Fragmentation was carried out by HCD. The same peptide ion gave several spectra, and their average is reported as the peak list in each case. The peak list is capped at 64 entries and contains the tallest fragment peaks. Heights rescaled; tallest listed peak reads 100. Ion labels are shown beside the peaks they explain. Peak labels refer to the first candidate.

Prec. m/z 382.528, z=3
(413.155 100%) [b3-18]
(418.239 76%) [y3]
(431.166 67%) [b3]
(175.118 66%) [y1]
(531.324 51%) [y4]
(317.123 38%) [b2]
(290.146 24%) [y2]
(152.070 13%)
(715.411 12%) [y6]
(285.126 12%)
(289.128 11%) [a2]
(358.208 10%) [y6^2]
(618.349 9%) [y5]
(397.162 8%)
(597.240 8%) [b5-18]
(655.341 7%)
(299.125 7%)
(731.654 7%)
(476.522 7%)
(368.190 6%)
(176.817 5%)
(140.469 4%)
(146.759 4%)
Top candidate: H[Oxidation]YNPSLKDR
Confidence: 99%
Runners-up: -
Mods: oxidation on H1
Formula: C49H76N16O16
Theoretical neutral mass: 1144.5625 Da
Cleavages seen: 7 of 8
Order not shown by the fragments: H1-Y2